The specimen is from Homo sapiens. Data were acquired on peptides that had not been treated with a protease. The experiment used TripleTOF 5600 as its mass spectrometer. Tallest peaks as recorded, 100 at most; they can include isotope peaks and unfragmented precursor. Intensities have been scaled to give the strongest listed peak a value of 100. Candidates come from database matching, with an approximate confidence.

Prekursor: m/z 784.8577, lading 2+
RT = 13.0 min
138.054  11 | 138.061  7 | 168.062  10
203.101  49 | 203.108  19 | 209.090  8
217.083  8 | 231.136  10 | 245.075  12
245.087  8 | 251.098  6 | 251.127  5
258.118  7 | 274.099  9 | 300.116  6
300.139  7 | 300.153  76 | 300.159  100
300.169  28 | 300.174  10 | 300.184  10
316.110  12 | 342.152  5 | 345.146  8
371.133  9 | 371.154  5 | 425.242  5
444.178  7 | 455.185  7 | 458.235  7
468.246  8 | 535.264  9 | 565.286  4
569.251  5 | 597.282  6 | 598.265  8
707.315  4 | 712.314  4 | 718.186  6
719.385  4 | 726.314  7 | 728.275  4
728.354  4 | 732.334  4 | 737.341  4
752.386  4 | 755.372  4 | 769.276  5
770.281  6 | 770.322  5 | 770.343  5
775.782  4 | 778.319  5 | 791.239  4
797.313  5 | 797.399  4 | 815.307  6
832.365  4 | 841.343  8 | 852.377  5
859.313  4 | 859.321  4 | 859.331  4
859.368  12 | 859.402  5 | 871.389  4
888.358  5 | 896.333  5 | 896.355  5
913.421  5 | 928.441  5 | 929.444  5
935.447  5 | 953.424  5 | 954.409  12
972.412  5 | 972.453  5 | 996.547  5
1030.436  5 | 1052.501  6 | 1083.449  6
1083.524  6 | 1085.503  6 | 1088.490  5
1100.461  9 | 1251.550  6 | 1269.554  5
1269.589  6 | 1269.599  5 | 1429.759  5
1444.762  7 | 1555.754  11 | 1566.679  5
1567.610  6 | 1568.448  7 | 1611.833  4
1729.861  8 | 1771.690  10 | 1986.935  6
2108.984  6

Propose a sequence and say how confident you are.
DEAAGATGDAIEPAPPS - very high

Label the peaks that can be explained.
y2+ = 203.101, a2+ = 217.083, b2+ = 245.075, internal TGD = 274.099, y3+ = 300.153, b3+ = 316.110, b5+ = 444.178, y5+ = 468.246, y6+ = 597.282, b9-H2O+ = 770.281, b10-H2O+ = 841.343, b10+ = 859.331, y10-H2O+ = 935.447, b11-H2O+ = 954.409, b11+ = 972.412, b12-H2O+ = 1083.449, b14-H2O+ = 1251.550, b14+ = 1269.554

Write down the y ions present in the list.
y2, y3, y5 and y6.

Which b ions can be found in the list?
b2, b3, b5, b10, b11 and b14.